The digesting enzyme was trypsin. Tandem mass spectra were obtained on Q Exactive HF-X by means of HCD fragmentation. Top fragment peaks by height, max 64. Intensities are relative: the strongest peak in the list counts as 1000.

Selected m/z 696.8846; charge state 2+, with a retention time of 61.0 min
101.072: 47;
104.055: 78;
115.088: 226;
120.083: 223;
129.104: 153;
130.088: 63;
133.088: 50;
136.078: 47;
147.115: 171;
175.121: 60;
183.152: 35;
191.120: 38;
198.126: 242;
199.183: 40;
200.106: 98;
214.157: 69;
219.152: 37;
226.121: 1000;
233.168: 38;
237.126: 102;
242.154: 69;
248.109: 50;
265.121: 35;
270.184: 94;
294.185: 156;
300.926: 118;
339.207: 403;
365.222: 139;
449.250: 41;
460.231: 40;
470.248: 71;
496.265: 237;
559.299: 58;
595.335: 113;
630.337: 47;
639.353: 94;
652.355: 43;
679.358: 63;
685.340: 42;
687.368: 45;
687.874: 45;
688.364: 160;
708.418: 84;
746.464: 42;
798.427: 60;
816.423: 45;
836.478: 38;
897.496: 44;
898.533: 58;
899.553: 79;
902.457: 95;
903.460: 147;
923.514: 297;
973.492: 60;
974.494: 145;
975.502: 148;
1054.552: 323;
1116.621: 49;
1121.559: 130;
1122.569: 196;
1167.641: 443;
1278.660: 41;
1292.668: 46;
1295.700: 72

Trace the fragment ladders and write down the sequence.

The precursor has m/z 696.8846 and charge 2+, which gives a neutral mass of 1391.755 Da.

Stepping through the y ions from the C-terminus, beginning from water plus a proton (19.018):
y1 147.115: +128.097 = K
y2 294.185: +147.070 = F
y3 365.222: +71.037 = A
y4 496.265: +131.043 = M
y5 595.335: +99.070 = V
y6 708.418: +113.083 = L/I
y7 836.478: +128.060 = Q
y8 923.514: +87.036 = S
y9 1054.552: +131.038 = M
y10 1167.641: +113.089 = L/I
y11 1295.700: +128.059 = Q
The gap from the last y ion to the whole peptide (MH+) is 97.06, which corresponds to P

For the b series, read from the N-terminus and start from a proton (1.007):
b2 226.121: +225.114 = tentatively P + Q, order unknown
b3 339.207: +113.086 = L/I
b4 470.248: +131.041 = M
b6 685.340: +215.092 = tentatively N + T, or Q + S, order unknown
b7 798.427: +113.087 = L/I
b8 897.496: +99.069 = V

The match is PQLMSQLVMAFK (calculated mass 1391.731 Da). The mass differences alone cannot distinguish L from I.

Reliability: firm
Annotated peaks:
* 226.121 = b2
* 1167.641 = y10
* 339.207 = b3
* 1054.552 = y9
* 923.514 = y8
* 198.126 = a2
* 496.265 = y4
* 120.083 = imm. F
* 147.115 = y1
* 688.364 = parent-NH3++
* 294.185 = y2
* 129.104 = y1-H2O
* 365.222 = y3
* 595.335 = y5
* 639.353 = y11-H2O++
* 708.418 = y6
* 104.055 = imm. M
* 1295.700 = y11
* 470.248 = b4
* 242.154 = QL internal
* 214.157 = QL-CO internal
* 130.088 = y1-NH3
* 798.427 = b7
* 101.072 = imm. Q
* 687.874 = parent-H2O++
* 897.496 = b8
* 685.340 = b6
* 460.231 = QLMS internal
* 836.478 = y7